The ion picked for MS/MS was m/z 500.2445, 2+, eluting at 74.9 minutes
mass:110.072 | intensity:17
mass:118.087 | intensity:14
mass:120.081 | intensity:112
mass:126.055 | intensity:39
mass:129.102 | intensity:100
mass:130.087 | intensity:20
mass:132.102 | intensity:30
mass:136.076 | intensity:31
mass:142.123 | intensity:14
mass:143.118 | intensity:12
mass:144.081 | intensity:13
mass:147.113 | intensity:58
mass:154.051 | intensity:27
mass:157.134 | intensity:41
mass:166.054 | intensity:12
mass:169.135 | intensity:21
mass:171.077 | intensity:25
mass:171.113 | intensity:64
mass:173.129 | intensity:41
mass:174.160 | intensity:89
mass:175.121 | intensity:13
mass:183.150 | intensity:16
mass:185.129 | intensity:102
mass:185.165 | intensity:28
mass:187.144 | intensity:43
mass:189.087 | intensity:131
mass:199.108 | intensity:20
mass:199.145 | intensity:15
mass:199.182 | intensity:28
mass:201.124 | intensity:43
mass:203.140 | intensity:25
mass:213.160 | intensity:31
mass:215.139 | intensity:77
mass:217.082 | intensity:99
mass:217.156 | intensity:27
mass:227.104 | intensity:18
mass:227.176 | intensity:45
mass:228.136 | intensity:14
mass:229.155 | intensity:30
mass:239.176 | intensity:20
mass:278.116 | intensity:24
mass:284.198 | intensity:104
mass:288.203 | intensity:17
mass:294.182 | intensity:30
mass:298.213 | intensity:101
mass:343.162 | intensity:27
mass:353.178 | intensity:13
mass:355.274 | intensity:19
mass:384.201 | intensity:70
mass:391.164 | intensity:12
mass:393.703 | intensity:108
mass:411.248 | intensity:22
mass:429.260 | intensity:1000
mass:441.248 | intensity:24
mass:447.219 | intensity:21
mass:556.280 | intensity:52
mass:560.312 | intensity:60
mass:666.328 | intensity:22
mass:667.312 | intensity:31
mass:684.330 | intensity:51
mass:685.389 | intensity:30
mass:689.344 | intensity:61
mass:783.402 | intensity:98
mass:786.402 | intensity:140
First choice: SEVQDFFK (confidence 0.99)
Molecular formula: C46H66N10O15
Calculated mass: 998.4709 Da
Precursor error: +3.5 ppm
Matched intensity: 22%
Bonds covered: 6 of 7
Species: Danio rerio
Measured neutral mass: 998.474 Da
Cleavage: one end was not made by the enzyme
Residues the ladder does not order: S1-E2
Explained peaks:
mass:110.072 | intensity:17 | ion:?
mass:118.087 | intensity:14 | ion:?
mass:120.081 | intensity:112 | ion:Imm-F
mass:126.055 | intensity:39 | ion:?
mass:129.102 | intensity:100 | ion:y1-H2O
mass:130.087 | intensity:20 | ion:y1-NH3
mass:132.102 | intensity:30 | ion:?
mass:136.076 | intensity:31 | ion:?
mass:142.123 | intensity:14 | ion:?
mass:143.118 | intensity:12 | ion:?
mass:144.081 | intensity:13 | ion:?
mass:147.113 | intensity:58 | ion:y1
mass:154.051 | intensity:27 | ion:?
mass:157.134 | intensity:41 | ion:?
mass:166.054 | intensity:12 | ion:?
mass:169.135 | intensity:21 | ion:?
mass:171.077 | intensity:25 | ion:?
mass:171.113 | intensity:64 | ion:?
mass:173.129 | intensity:41 | ion:?
mass:174.160 | intensity:89 | ion:?
mass:175.121 | intensity:13 | ion:?
mass:183.150 | intensity:16 | ion:?
mass:185.129 | intensity:102 | ion:?
mass:185.165 | intensity:28 | ion:?
mass:187.144 | intensity:43 | ion:?
mass:189.087 | intensity:131 | ion:a2
mass:199.108 | intensity:20 | ion:?
mass:199.145 | intensity:15 | ion:?
mass:199.182 | intensity:28 | ion:?
mass:201.124 | intensity:43 | ion:?
mass:203.140 | intensity:25 | ion:?
mass:213.160 | intensity:31 | ion:?
mass:215.139 | intensity:77 | ion:?
mass:217.082 | intensity:99 | ion:b2
mass:217.156 | intensity:27 | ion:?
mass:227.104 | intensity:18 | ion:?
mass:227.176 | intensity:45 | ion:?
mass:228.136 | intensity:14 | ion:?
mass:229.155 | intensity:30 | ion:?
mass:239.176 | intensity:20 | ion:?
mass:278.116 | intensity:24 | ion:?
mass:284.198 | intensity:104 | ion:?
mass:288.203 | intensity:17 | ion:?
mass:294.182 | intensity:30 | ion:y2
mass:298.213 | intensity:101 | ion:?
mass:343.162 | intensity:27 | ion:?
mass:353.178 | intensity:13 | ion:?
mass:355.274 | intensity:19 | ion:?
mass:384.201 | intensity:70 | ion:?
mass:391.164 | intensity:12 | ion:?
mass:393.703 | intensity:108 | ion:?
mass:411.248 | intensity:22 | ion:?
mass:429.260 | intensity:1000 | ion:?
mass:441.248 | intensity:24 | ion:y3
mass:447.219 | intensity:21 | ion:?
mass:556.280 | intensity:52 | ion:y4
mass:560.312 | intensity:60 | ion:?
mass:666.328 | intensity:22 | ion:y5-H2O
mass:667.312 | intensity:31 | ion:y5-NH3
mass:684.330 | intensity:51 | ion:y5
mass:685.389 | intensity:30 | ion:?
mass:689.344 | intensity:61 | ion:?
mass:783.402 | intensity:98 | ion:y6
mass:786.402 | intensity:140 | ion:?

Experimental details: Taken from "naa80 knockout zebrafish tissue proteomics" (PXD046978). The sample was obtained from Danio rerio. Experimental condition: material: gut; genotype: wild type. Protein cleavage by trypsin. The mass spectrometer used was Orbitrap Exploris 480, with HCD as the fragmentation method.